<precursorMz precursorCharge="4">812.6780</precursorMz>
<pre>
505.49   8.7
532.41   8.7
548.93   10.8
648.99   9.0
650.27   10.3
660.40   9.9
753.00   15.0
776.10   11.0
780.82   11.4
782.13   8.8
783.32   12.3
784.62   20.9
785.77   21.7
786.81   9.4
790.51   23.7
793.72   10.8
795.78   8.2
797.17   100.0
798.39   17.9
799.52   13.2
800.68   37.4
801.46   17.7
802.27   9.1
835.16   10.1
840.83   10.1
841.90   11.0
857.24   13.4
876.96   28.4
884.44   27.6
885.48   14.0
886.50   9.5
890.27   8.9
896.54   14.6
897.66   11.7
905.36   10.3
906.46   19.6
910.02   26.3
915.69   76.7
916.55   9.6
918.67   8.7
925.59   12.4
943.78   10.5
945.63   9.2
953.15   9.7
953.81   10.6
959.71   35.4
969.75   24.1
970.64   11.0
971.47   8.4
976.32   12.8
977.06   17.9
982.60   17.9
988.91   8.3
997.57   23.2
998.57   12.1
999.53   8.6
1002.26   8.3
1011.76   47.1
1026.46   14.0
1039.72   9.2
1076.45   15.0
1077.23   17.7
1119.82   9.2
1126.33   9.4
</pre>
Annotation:
b8²⁺ 505.49
y4 532.41
b9²⁺ or y9²⁺ 548.93
y5 660.40
b6 783.32
y14²⁺ 790.51
y6 797.17
b14²⁺ 835.16
y15²⁺ 840.83
y7 884.44
y7 isotope 885.48
b7 or y16-H2O²⁺ 896.54
y16²⁺ 905.36
y17²⁺ 969.75
y8 997.57
y8 isotope 998.57
b18²⁺ 1011.76
b19²⁺ or y19²⁺ 1076.45
b20²⁺ 1126.33
Likeliest peptide: M(+15.99)RTSQYLLSTLKETPADAEVISHQLMLR
Est. probability: 99%
Alternatives: n/a
Mods: oxidation on M1
Bonds covered: 12 of 27
Measured neutral mass: 3246.683 Da
Stretches of unproven order: M1-Y6, S9-L11, P15-A18, E19-V20, L25-R28

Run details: The enzyme used for digestion was trypsin. MS/MS on LTQ Orbitrap Elite, fragmentation by CID. Fragments were measured at unit resolution, so match them within 0.5 m/z.